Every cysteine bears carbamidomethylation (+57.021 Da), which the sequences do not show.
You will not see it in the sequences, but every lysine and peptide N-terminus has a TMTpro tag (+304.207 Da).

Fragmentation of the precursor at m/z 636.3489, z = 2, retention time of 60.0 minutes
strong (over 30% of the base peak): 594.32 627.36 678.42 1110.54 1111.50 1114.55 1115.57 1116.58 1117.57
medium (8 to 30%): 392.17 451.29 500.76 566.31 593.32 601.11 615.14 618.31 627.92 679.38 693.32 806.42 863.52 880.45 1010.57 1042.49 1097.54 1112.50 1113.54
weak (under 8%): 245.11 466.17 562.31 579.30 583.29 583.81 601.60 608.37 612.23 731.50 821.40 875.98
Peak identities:
* 466.17 = y4
* 579.30 = y5
* 678.42 = y6
* 880.45 = y8
* 392.17 = b1
* 594.32 = b3
* 693.32 = b4
* 806.42 = b5
* 863.52 = b6
* 1010.57 = b7
* 1097.54 = b8
* 245.11 = y2-NH3
* 562.31 = y5-NH3
* 451.29 = a2
* 566.31 = a3
* 627.36 = precursor-H2O++
* 679.38 = y6 isotope
Peptide: SSDVIGFSR
Reliability: 0.99
Molecular formula: C49[13C]7H91N13[15N]2O18
Monoisotopic mass: 1270.6842 Da
Explained intensity: 45%
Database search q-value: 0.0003
Species: Streptomyces formicae
Precursor neutral mass: 1270.683 Da

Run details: This sample is of Streptomyces formicae origin. Sample conditions: material: whole-cell biomass; medium: SFM agar; time: 5 days growth. Cleaved with trypsin. Recorded with CID fragmentation (instrument: Orbitrap Eclipse). Fragments were measured at unit resolution, so match them within 0.5 m/z.